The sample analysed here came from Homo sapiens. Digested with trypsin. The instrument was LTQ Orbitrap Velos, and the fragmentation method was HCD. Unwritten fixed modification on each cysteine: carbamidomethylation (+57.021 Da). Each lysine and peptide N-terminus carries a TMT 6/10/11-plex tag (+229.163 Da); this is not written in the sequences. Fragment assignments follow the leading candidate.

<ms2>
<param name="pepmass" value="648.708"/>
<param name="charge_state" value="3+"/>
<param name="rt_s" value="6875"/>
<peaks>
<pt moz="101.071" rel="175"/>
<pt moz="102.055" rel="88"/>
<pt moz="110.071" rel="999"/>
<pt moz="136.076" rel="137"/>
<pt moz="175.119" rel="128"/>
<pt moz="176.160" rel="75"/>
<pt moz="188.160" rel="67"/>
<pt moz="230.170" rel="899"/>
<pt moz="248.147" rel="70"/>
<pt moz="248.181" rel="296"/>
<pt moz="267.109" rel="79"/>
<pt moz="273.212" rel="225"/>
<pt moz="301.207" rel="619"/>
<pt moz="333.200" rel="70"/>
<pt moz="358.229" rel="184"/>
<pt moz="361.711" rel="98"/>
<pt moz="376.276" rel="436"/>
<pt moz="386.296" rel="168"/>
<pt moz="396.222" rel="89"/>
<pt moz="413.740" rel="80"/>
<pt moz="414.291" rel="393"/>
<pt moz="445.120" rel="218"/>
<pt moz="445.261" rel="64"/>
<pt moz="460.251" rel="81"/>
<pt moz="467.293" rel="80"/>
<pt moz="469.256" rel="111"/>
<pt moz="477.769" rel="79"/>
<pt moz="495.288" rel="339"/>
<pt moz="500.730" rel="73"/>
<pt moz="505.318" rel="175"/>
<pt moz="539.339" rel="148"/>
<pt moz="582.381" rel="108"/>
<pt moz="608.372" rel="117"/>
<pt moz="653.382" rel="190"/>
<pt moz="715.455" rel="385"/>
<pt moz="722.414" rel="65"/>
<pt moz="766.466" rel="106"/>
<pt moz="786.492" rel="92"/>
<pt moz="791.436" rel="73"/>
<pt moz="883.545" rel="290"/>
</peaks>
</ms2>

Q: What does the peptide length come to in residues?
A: Its length is 13 residues.

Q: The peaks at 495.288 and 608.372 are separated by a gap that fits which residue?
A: The spacing comes out at 113.084. That corresponds to leucine or isoleucine (L/I), residue mass 113.084.

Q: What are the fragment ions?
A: 376.276 y1 +K; 539.339 y2 +Y; 653.382 y3 +N; 766.466 y4 +L; 358.229 b1 +Q; 495.288 b2 +H; 248.147 b2^2; 608.372 b3 +L; 333.200 b4^2 +G; 722.414 b5 +G; 361.711 b5^2; 469.256 b7^2 +SQ; 791.436 b6-18; 396.222 b6-18^2; 460.251 b7-18^2; 467.293 a2; 101.071 Imm-Q; 110.071 Imm-H; 136.076 Imm-Y; 230.170 cleaved tag

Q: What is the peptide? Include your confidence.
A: QHLGGSQQLLNYK, 99%

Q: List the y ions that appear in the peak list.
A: y1, y2, y3 and y4.

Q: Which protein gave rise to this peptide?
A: Semenogelin-2 (SEMG2, Q02383), residues 98 to 110.